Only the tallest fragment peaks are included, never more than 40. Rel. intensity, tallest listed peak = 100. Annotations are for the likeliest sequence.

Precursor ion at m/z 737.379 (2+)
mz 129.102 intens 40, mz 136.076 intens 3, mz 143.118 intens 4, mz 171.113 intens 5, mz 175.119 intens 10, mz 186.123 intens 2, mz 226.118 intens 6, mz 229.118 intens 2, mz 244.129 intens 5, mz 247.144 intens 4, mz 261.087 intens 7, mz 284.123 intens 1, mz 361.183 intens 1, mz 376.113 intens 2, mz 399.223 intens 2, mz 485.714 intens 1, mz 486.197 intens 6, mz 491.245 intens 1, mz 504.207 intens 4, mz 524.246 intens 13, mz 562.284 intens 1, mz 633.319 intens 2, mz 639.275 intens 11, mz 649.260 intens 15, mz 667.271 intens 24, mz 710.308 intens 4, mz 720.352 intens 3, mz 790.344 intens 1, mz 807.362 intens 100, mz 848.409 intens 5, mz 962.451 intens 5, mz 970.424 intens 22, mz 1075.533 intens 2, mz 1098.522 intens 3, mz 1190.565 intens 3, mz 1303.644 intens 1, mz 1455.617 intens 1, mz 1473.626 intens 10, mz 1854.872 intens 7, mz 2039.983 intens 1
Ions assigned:
m/z 491.245: y4
m/z 562.284: y5
m/z 633.319: y6
m/z 720.352: y7
m/z 848.409: y9
m/z 962.451: y10
m/z 1075.533: y11
m/z 1190.565: y12
m/z 1303.644: y13
m/z 171.113: b2
m/z 399.223: b4
m/z 129.102: y1-H2O
m/z 143.118: a2
Putative peptide: AVIDLNGASAADQTK
Confidence: probable, 90%
Modified residues: none; Chemical formula: C61H104N18O24; Explained intensity: 22%; Backbone bonds with an ion: 9 of 14; Precursor neutral mass: 1472.743 Da; Specificity: one end was not made by the enzyme; Residues whose order the peaks leave open: A1-V2, G7-A8, D12-K15

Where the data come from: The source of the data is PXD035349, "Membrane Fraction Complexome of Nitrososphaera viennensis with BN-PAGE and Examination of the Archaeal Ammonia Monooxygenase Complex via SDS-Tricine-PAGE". Organism: Nitrososphaera viennensis EN76. Sample details: strain: EN76; material: membrane fraction; medium: freshwater medium with ammonium chloride and pyruvate; setting: continuous bioreactor culture; extract: n-dodecyl-beta-D-maltoside solubilised membrane proteins, gel bands. The peptides come from proteins digested with trypsin. Which instrument? Q Exactive HF. Fragment m/z values are singly charged equivalents where a charge could be assigned, and as recorded otherwise.